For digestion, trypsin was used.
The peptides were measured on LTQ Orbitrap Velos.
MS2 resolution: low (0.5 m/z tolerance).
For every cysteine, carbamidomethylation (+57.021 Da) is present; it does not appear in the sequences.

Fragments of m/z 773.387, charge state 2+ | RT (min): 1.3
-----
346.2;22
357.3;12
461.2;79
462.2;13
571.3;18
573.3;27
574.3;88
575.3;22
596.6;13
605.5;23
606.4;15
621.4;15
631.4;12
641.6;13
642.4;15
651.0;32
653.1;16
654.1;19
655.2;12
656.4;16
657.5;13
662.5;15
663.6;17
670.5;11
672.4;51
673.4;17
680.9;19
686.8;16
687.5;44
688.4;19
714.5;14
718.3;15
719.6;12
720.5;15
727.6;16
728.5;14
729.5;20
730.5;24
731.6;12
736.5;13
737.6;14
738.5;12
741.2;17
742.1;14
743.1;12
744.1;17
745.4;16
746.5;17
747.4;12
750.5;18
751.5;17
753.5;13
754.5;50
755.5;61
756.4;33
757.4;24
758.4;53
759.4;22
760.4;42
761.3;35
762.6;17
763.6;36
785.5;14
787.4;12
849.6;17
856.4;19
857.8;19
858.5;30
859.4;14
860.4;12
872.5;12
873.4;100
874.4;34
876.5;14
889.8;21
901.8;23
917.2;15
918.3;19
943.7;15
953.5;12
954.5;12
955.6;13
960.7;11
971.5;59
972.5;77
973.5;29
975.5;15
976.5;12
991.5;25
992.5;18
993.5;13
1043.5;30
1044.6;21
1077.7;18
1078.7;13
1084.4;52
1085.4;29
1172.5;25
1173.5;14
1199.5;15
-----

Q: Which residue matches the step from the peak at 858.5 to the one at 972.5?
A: The gap equals 114.0 and corresponds to asparagine (N), which has a residue mass of 114.0.

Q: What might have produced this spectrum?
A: (pyro)-QFEDANAITAELLK (confidence 95%)

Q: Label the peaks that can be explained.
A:
ion	m/z
y5	573.3
y7	787.4
y8	858.5
y9	972.5
y10	1043.5
b5	574.3
b7-H2O	741.2
b5 isotope	575.3
y8 isotope	859.4
y9 isotope	973.5
y10 isotope	1044.6

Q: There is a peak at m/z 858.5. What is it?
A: Ion: y8. m/z: 858.5. Corresponds to the last 8 residues (AITAELLK), charge 1+.

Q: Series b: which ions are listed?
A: b5.